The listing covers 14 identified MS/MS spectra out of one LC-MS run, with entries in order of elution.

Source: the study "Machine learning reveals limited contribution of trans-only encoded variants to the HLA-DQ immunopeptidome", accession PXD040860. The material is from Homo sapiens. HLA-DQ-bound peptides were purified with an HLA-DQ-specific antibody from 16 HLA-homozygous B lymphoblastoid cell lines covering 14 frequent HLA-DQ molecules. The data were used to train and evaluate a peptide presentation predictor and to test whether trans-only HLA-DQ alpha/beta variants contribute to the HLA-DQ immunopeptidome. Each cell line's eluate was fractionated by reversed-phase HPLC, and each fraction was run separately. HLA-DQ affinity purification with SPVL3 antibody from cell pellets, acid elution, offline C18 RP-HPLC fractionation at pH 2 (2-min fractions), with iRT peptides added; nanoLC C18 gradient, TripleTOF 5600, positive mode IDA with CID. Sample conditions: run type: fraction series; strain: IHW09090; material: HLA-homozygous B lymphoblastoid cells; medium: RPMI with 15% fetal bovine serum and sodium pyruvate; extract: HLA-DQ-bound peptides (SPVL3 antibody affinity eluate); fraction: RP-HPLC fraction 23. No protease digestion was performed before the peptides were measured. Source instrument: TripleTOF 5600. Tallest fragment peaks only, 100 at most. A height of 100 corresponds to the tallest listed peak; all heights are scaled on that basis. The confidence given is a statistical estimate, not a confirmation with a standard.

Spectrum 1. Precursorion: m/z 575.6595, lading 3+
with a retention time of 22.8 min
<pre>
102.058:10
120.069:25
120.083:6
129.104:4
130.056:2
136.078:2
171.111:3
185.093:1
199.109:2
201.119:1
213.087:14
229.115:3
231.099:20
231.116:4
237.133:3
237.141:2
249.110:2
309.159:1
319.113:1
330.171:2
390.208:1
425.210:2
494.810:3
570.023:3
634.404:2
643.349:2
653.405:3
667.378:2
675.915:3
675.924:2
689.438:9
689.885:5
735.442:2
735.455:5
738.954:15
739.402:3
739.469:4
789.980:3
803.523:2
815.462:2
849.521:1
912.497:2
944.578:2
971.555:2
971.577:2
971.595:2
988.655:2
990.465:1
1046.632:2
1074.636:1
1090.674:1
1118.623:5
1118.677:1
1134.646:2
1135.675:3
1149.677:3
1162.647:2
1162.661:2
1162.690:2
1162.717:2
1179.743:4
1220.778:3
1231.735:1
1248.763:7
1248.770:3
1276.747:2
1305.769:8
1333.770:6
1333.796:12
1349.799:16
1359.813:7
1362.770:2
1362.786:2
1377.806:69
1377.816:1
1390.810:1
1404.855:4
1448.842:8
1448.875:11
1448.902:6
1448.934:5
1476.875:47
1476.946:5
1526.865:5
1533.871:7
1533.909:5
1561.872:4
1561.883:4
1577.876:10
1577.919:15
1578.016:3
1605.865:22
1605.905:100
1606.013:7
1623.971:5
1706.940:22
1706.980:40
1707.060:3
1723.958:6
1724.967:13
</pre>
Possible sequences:
- TPPRLVAPRFLEVET 99%
Peak assignments:
1605.91: b14
1377.81: b12
1476.88: b13
231.10: y2-H2O
1577.92: a14
1724.97: precursor
1448.88: a13
1248.76: b11
1359.81: b12-H2O
120.08: imm F
735.46: b7
1526.87: y13
494.81: b9^2+
1135.68: b10
171.11: a2
330.17: y3-H2O
199.11: b2
971.58: b9-NH3
249.11: y2
634.40: int PPRLVA
1231.74: b11-NH3

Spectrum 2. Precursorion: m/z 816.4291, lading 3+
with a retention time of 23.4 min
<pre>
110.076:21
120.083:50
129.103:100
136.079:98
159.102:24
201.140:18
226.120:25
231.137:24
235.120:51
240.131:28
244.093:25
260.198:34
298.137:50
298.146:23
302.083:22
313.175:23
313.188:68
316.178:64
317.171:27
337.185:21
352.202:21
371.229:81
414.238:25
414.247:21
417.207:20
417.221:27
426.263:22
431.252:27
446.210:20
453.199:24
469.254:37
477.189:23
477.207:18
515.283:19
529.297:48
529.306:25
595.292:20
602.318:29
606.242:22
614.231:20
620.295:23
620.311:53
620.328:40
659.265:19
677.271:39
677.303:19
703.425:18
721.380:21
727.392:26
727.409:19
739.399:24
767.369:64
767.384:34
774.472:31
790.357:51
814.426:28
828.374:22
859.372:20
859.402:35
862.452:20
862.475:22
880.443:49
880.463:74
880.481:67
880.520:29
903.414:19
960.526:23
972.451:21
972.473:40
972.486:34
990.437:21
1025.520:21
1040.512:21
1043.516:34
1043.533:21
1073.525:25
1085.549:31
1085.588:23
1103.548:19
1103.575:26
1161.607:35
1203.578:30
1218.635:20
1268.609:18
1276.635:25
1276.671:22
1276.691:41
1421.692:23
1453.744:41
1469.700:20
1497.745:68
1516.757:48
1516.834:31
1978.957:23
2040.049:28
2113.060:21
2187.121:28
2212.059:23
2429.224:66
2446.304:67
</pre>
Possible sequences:
- HPVTGQFLYQDSNWASKVEKL 90%
Peak assignments:
371.23: y3-H2O
880.46: b8
316.18: b3-H2O
620.31: b6
235.12: b2
120.08: imm F
529.30: y9-NH3^2+
1161.61: y10
767.38: b7
260.20: y2
774.47: y7
417.22: b4-H2O
1276.67: y11
828.37: b14-H2O^2+
1043.53: b9
1025.52: b9-H2O
1469.70: b13-H2O
862.45: b8-H2O
703.43: y6
1268.61: b11-H2O

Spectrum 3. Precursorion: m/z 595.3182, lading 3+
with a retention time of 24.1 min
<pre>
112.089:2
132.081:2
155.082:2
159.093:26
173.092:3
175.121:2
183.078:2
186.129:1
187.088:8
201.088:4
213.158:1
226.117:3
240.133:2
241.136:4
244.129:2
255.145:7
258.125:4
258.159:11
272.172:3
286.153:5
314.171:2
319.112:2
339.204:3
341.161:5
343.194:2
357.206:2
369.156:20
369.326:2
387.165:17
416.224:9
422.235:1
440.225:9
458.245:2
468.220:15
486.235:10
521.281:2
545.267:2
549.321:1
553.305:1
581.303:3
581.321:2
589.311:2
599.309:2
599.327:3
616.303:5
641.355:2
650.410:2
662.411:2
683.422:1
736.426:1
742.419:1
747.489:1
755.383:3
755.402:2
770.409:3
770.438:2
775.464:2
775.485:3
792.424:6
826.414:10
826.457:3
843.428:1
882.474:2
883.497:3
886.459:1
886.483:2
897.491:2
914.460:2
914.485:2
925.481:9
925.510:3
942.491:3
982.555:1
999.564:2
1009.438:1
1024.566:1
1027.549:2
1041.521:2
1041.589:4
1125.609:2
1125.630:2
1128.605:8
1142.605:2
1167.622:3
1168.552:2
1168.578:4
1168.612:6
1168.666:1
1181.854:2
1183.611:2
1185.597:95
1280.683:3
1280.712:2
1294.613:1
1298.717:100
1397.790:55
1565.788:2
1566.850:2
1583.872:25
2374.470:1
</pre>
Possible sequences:
- EAWVIGSVVARAEGSPR 99%
Peak assignments:
1298.72: y13
1397.79: y14
159.09: imm W
1583.87: y15
369.16: b3-H2O
387.17: b3
468.22: b4-H2O
258.16: int WV-CO
826.41: y8-NH3
486.24: b4
416.22: y4
925.48: y9-NH3
1128.61: y11
255.15: y2-NH3
792.42: y15^2+
1168.61: y12-NH3
286.15: int WV
616.30: y6
258.13: int AW
201.09: b2
1041.59: y10
173.09: a2
581.30: b5-H2O
599.33: b5
1167.62: y12-H2O
272.17: y2
226.12: int GSV-H2O
755.38: y7-NH3
183.08: b2-H2O
244.13: int GSV
175.12: y1
589.31: precursor-H2O^3+
545.27: y5
1280.71: y13-H2O
1566.85: y15-NH3
641.36: y13-NH3^2+
213.16: int VI
1168.67: b11
1024.57: y10-NH3
843.43: y8

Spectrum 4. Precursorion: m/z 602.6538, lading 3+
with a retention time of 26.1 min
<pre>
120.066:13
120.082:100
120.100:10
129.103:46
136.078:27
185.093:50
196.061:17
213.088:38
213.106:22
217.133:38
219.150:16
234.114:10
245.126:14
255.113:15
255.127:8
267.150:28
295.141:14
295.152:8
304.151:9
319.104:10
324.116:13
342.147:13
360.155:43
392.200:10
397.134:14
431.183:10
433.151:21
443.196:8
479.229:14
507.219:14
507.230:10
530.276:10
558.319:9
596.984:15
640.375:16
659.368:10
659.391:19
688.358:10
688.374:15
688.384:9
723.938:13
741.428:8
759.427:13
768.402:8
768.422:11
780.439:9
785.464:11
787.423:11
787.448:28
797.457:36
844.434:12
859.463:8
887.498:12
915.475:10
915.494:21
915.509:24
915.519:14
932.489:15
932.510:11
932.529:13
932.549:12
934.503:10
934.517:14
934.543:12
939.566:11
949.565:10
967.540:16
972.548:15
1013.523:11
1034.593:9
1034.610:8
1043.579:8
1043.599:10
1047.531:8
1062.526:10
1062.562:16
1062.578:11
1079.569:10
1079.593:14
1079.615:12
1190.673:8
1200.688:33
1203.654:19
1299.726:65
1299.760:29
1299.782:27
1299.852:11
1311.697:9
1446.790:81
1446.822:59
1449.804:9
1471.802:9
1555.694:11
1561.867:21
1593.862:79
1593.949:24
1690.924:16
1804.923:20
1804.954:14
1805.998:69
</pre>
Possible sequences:
- DPFFVVRGEVQKAVNT 90%
Peak assignments:
120.08: imm F
1593.86: y14
1299.73: y12
1446.82: y13
185.09: a2
360.16: b3
213.09: b2
1200.69: y11
1690.92: y15
596.98: precursor-NH3^3+
507.22: b4
479.23: a4
759.43: y7
342.15: b3-H2O
120.07: y1
844.43: b7-NH3
1047.53: b9
741.43: y7-H2O

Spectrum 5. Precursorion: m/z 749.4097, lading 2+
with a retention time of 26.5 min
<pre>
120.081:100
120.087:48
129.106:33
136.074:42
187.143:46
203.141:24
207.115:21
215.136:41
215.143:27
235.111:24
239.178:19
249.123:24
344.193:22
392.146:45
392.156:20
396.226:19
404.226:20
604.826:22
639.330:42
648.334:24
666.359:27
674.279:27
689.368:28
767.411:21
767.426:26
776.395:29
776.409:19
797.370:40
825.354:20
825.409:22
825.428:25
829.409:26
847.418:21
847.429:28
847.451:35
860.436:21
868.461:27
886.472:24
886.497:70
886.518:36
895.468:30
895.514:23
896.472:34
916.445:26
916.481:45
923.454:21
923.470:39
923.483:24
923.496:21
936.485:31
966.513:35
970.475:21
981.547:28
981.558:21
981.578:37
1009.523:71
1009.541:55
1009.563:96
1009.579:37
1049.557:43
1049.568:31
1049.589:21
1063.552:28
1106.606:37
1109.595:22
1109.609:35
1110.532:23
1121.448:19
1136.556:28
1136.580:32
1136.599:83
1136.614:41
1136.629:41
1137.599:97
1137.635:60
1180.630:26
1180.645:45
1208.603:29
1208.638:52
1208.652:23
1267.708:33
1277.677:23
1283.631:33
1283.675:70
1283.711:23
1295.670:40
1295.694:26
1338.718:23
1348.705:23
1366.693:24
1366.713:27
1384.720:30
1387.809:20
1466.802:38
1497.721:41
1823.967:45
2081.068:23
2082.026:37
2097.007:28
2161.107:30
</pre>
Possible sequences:
- LTFSYGRALQASAL 99%
Peak assignments:
120.08: imm F
1137.60: b10
1136.60: y11
1283.68: y12
1009.54: b9
1208.64: b11
187.14: a2
1180.65: a11
136.07: imm Y
639.33: b12-H2O^2+
215.14: b2
1295.67: b12
886.52: y9
1109.61: a10
896.47: b8
1049.57: y10
1384.72: y13
981.55: a9
868.46: a8
1366.71: b13
825.43: b7
203.14: y2
648.33: b12^2+
1348.71: b13-H2O
1338.72: a13
1277.68: b12-H2O
604.83: b11^2+
344.19: b3-H2O

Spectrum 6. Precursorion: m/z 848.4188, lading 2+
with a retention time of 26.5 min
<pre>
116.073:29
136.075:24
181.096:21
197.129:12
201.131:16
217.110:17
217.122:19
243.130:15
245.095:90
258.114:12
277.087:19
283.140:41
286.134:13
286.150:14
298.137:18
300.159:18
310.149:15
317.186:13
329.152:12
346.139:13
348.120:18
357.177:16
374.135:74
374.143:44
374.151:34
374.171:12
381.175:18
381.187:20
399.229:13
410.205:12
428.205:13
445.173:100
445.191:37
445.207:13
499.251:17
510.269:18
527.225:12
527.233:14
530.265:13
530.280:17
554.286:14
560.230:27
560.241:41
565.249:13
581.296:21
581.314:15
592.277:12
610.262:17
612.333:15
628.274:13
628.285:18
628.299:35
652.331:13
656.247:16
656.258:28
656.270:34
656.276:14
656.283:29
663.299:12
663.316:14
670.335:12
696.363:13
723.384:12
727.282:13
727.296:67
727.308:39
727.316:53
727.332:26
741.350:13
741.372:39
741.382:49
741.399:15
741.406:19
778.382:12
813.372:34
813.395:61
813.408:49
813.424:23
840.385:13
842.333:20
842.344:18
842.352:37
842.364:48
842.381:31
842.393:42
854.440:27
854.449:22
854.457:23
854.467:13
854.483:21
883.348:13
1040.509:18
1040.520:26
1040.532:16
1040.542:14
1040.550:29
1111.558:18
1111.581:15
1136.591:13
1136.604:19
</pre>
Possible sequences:
- EIGLDAAALPGQPM[Oxidation]EAP 90%
Peak assignments:
445.17: y4-H2O
741.38: b8
842.36: y8
560.24: y5
727.31: y7-H2O
854.46: b9
581.30: b6-H2O
298.14: y3-H2O
300.16: b3
243.13: b2
652.33: b7-H2O
1136.59: b12
670.34: b7

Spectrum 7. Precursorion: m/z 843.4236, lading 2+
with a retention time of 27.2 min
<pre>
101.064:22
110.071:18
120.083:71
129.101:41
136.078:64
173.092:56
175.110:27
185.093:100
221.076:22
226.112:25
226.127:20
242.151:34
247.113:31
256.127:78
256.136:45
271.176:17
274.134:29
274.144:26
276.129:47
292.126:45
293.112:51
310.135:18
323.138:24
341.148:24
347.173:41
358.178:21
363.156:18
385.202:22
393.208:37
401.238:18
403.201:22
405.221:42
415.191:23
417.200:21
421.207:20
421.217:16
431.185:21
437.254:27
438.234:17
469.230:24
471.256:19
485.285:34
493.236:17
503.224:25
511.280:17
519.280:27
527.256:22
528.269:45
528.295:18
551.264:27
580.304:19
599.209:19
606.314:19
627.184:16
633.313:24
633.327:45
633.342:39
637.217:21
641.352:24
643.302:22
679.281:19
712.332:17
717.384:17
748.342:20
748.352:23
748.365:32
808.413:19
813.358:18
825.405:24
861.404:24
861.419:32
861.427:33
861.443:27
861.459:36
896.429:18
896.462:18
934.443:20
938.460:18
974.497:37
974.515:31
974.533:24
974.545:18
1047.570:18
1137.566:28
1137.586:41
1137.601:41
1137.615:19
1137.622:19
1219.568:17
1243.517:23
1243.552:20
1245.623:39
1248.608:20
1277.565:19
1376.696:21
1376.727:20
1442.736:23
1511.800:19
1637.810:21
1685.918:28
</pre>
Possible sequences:
- TTAFQYIIDNKGIDS 99%
Peak assignments:
185.09: b2-H2O
256.13: b3-H2O
120.08: imm F
136.08: imm Y
633.33: y6
1137.59: y10
347.17: int AFQ
861.43: y8
974.52: y9
519.28: y5
175.11: a2
274.14: b3
825.41: b7
748.35: y7
403.20: b4-H2O
221.08: y2
421.21: b4
1248.61: y11-NH3
471.26: int IDNK
712.33: b6

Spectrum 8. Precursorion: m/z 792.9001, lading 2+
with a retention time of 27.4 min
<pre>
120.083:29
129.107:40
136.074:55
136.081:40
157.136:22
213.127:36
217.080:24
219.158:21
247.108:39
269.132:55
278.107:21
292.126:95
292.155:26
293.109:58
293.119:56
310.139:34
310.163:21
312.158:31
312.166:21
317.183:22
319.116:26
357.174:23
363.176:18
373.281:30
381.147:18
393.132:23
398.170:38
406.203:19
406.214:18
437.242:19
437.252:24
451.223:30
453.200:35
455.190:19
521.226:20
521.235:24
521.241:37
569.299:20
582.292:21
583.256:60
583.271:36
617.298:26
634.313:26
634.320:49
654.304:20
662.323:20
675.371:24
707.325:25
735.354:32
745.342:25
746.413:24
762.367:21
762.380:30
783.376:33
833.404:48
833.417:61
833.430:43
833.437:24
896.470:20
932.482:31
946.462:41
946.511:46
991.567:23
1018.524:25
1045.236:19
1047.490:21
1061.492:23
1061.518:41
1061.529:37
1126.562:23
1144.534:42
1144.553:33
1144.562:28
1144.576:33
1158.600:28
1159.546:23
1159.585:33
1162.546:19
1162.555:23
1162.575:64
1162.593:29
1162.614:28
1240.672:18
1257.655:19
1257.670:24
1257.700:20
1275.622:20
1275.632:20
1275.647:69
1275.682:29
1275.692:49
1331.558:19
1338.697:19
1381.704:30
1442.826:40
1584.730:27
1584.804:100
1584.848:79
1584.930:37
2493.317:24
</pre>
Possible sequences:
- KNYDIGAALDTIQY 99%
Peak assignments:
1275.65: b12
1162.58: b11
833.42: b8
293.11: y2-NH3
136.07: imm Y
634.32: b5
946.51: b9
1061.53: b10
310.14: y2
735.35: y6-NH3
762.38: b7
1144.56: b11-H2O
617.30: b5-NH3
521.24: b4
1162.56: y11-NH3
1257.66: b12-H2O

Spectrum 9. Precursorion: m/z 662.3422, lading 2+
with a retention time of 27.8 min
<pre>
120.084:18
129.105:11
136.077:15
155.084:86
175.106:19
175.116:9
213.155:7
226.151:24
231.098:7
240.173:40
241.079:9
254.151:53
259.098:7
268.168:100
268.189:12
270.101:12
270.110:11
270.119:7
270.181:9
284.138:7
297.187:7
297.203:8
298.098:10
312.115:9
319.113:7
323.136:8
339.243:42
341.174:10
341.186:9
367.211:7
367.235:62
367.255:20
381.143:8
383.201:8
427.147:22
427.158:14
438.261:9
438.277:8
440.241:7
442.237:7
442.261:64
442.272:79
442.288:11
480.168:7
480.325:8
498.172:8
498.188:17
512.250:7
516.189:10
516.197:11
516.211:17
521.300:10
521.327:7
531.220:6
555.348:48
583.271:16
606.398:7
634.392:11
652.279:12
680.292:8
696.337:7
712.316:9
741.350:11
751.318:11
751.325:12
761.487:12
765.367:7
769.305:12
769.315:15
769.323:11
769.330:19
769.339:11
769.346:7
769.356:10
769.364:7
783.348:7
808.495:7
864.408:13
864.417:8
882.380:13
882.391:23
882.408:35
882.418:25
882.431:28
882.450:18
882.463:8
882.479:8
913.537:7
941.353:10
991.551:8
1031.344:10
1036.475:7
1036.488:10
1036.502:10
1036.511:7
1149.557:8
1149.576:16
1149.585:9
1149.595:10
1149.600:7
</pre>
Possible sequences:
- EEADAPGVIPGIVG 90%
Peak assignments:
442.26: y5
555.35: y6
882.42: b9
427.15: b4-H2O
175.11: y2
498.19: b5-H2O
1149.58: b12
864.41: b9-H2O
751.33: b8-H2O
769.34: b8
516.20: b5
1036.49: b11
241.08: b2-H2O
270.18: y3-H2O
312.12: b3-H2O
231.10: a2
808.50: y9

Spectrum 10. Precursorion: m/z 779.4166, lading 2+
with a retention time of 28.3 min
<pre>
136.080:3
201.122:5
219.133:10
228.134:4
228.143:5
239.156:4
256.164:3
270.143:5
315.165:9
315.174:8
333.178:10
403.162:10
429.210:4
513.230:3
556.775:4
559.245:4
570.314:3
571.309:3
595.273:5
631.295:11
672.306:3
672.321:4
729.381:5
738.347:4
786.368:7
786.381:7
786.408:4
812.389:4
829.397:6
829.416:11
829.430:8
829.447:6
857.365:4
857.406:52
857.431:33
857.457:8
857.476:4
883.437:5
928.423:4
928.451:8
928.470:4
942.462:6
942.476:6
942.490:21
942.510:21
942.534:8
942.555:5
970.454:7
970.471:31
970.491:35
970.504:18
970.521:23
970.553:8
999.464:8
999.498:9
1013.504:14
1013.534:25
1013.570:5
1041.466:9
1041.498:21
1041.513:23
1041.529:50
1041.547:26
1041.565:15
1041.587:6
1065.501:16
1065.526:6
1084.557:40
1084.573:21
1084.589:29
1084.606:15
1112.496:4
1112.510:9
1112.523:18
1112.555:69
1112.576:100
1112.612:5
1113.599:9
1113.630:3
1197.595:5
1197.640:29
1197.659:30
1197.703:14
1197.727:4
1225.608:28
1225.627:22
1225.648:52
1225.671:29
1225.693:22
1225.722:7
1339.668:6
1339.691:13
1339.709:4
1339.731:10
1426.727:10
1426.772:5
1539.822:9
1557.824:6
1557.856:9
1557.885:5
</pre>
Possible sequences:
- ASEDRLGGAIAAINSI 99%
Peak assignments:
1112.58: b12
857.41: b9
1225.65: b13
1041.53: b11
970.49: b10
1197.66: a13
1013.53: a11
1084.57: a12
942.49: a10
1339.69: b14
829.42: a9
219.13: y2
1426.73: b15
333.18: y3
315.17: y3-H2O
786.37: b8
1557.82: precursor
201.12: y2-H2O
429.21: b9^2+
228.13: int LGG
559.25: b5
672.32: b6
571.31: y6-NH3
256.16: int AIA
570.31: y6-H2O

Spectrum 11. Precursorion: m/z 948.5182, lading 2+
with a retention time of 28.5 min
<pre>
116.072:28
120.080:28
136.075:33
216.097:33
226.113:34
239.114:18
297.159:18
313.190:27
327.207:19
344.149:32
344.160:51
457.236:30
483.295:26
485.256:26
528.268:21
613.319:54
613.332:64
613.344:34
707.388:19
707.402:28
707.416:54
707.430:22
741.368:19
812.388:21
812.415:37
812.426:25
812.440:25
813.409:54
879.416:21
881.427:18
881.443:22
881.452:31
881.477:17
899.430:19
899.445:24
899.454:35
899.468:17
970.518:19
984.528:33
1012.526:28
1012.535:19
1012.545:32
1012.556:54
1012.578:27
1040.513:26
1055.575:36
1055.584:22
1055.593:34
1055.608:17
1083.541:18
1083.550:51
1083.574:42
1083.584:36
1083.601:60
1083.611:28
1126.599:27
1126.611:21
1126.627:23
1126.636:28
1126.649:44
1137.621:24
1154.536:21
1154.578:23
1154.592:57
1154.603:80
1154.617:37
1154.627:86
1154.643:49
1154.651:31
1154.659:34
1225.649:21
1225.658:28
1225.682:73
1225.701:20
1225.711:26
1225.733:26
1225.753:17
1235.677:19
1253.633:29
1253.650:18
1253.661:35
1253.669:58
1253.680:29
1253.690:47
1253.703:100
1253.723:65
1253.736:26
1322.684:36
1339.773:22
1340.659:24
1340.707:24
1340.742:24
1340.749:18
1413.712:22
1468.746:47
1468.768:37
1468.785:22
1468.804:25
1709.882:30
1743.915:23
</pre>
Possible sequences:
- LRDLDQASLAAVSQQLAP 90%
Peak assignments:
1225.68: a12
613.33: b5
1154.62: b11
1468.77: b14
1083.58: b10
1322.68: b13-H2O
899.45: b8
1012.55: b9
881.45: b8-H2O
1253.68: b12
116.07: y1
812.43: b7
1340.71: b13
1137.62: y12-H2O
1126.63: a11
1055.58: a10
1235.68: b12-H2O

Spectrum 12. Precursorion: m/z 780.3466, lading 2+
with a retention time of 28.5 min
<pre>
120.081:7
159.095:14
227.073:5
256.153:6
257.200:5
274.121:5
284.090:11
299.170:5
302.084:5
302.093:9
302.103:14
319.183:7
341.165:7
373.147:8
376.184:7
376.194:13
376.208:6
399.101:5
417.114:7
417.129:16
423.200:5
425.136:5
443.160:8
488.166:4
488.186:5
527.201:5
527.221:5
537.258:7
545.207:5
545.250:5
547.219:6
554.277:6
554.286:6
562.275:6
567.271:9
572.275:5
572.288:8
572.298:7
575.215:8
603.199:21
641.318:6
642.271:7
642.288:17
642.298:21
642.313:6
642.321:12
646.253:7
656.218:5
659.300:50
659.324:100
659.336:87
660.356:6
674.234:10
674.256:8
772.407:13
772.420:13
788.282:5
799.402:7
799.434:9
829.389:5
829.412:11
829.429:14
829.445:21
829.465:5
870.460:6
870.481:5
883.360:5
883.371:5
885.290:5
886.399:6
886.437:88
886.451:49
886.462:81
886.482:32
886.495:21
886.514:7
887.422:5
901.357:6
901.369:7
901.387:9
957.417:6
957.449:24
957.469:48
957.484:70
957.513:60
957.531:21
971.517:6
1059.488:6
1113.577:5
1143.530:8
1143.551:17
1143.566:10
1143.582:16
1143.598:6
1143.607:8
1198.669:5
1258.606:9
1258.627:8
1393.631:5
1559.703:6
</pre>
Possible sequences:
- DGEDWAGGLPWGGRS 99%
Peak assignments:
659.32: y6
957.48: y10
886.45: y9
603.20: b5
642.30: y6-NH3
417.13: b4
829.43: y8
302.10: b3
376.19: y4
772.41: y7
284.09: b3-H2O
1143.57: y11
674.23: b6
1258.61: y12
572.29: y11^2+
373.15: int DWA
901.37: b9
562.28: y5
554.29: int PWGGR
641.32: y6-H2O
299.17: int AGGL
788.28: b8
656.22: b6-H2O
545.25: y5-NH3
883.36: b9-H2O

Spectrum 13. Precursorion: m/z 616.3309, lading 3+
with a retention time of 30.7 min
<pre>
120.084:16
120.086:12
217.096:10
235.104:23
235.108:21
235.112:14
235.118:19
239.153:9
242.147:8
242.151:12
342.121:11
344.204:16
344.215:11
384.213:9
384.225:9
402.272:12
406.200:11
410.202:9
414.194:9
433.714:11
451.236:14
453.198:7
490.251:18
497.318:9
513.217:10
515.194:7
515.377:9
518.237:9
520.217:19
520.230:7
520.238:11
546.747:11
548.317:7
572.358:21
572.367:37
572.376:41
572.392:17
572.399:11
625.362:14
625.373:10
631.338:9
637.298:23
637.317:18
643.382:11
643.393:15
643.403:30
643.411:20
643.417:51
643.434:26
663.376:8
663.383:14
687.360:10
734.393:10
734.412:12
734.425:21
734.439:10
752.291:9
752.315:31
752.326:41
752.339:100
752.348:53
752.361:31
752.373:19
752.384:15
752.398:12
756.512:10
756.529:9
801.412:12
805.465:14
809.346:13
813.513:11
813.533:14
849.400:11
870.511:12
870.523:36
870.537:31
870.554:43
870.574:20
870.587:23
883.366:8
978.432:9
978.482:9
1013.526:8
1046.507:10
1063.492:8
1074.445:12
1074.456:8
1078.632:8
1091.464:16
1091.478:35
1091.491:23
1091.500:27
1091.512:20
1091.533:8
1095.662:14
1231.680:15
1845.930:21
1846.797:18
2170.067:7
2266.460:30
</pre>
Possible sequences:
- DFARFDPQGGLAGIAAIK 99%
Peak assignments:
752.34: b6
572.38: y6
870.54: y10
1091.49: b10
235.11: a2
643.41: y7
637.32: b5
1095.66: y12
402.27: y4
813.51: y9
849.40: b7
756.51: y8
1078.63: y12-NH3
1074.46: b10-NH3
1063.49: a10

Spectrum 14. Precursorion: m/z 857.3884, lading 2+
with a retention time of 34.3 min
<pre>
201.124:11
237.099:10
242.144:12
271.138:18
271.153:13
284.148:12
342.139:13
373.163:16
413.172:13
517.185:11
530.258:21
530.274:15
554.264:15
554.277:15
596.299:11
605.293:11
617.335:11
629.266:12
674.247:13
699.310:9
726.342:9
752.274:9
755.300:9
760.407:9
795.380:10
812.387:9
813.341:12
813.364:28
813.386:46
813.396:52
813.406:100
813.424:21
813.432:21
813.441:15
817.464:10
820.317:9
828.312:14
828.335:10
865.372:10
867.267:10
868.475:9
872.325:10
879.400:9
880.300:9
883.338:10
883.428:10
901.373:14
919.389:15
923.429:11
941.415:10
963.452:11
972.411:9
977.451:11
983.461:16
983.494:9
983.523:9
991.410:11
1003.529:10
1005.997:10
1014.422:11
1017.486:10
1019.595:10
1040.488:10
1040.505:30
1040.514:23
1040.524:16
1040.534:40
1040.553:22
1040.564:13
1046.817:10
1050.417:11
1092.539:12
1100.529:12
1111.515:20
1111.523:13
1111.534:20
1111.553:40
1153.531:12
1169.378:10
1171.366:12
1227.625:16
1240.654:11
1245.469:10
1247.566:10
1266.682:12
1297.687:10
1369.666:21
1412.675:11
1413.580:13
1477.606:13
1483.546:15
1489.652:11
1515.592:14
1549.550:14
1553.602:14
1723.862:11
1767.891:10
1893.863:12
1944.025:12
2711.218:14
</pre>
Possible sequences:
- DGEDWAGGLPWGGRSPG 90%
Peak assignments:
813.40: y8
1111.55: y12
1040.52: y11
530.27: y6
901.37: b9
674.25: b6
1412.68: y14
795.38: y8-H2O
983.49: y10
699.31: y7-NH3